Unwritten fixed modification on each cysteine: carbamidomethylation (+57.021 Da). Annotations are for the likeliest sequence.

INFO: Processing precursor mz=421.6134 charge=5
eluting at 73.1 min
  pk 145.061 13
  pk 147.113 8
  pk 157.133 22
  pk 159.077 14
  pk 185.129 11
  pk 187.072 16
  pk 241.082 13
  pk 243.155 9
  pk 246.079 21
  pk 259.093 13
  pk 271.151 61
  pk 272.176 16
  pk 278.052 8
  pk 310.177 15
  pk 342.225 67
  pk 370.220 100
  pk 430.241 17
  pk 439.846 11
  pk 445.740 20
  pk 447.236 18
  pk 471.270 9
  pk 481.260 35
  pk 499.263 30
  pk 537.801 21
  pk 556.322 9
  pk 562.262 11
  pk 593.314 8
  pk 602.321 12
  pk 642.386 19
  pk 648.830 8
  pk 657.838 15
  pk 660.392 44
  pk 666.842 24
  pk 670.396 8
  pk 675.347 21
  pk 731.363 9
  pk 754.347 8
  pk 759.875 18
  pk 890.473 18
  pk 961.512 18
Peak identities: 145.061: int SG, 147.113: y1, 157.133: int LA-CO, 159.077: int AS, 185.129: int LA, 187.072: int GE, 241.082: int EE-H2O, 243.155: a2, 259.093: int EE, 271.151: b2, 310.177: y2, 342.225: a3, 370.220: b3, 445.740: y7++, 447.236: y3, 471.270: a4, 481.260: y8++, 499.263: b4, 537.801: y9++, 562.262: y4, 593.314: y10-H2O++, 602.321: y10++, 657.838: y11-H2O++, 666.842: y11++, 675.347: y5, 731.363: y12++, 754.347: b7-H2O, 759.875: y13++, 890.473: y7, 961.512: y8
Candidate: RNVESGEEELASKLDHYK
Probability: 0.99
Not ruled out: none found
Mods: none | Elemental formula: C89H142N26O33 | Precursor mass error: +3.5 ppm | Explained intensity: 80% | Bond coverage: 15 of 17 | Protein: Serine/threonine-protein phosphatase PGAM5, mitochondrial (PGAM5, Q96HS1) | Position in protein: 76-93 | Protein's organism: Homo sapiens | Residues the ladder does not order: R1-N2, S12-K13

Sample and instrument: The sample derives from Homo sapiens. Conditions of this sample: strain: HEK293T; material: cells. Proteins were cut into peptides with trypsin. Fragmented by HCD.